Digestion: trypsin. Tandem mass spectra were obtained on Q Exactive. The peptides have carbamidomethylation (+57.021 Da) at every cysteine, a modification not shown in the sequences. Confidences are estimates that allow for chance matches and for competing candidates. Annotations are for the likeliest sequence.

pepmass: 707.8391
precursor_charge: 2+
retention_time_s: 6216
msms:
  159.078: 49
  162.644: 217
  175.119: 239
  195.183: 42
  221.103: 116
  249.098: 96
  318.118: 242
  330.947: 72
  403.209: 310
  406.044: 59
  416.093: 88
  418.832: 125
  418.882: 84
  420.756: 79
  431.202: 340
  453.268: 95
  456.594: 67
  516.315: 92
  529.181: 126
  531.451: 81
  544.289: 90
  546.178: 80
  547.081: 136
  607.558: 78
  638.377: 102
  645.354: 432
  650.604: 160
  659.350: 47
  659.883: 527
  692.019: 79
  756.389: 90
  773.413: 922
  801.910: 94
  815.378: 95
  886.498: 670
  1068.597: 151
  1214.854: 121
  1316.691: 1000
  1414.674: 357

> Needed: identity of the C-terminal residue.
Arginine [R].

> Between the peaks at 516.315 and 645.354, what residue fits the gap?
The interval measures 129.039 and matches glutamate (E), residue mass 129.043.

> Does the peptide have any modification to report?
Yes: cyclisation to pyroglutamate on the N-terminus and phosphorylation on S3.

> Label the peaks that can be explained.
| m/z | ion |
|---|---|
| 175.119 | y1 +R |
| 516.315 | y4 +ELV |
| 645.354 | y5 +E |
| 773.413 | y6 +Q |
| 886.498 | y7 +L |
| 249.098 | b2 +[Gln->pyro-Glu]-QH |
| 416.093 | b3 +S[Phospho] |
| 529.181 | b4 +L |
| 756.389 | y6-NH3 |
| 1068.597 | y9-H3PO4 |
| 318.118 | b3-H3PO4 |
| 431.202 | b4-H3PO4 |
| 544.289 | b5-H3PO4 |
| 221.103 | a2 |
| 1414.674 | precursor |

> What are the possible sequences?
1. [Gln->pyro-Glu]-QHS[Phospho]LLQEELVR | 0.99

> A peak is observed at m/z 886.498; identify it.
m/z 886.498 is y7: the last 7 residues (LQEELVR), charge 1+.

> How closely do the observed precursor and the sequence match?
With a calculated m/z of 707.8399, the error comes to -1.2 ppm.

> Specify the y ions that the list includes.
y1, y4, y5, y6 and y7.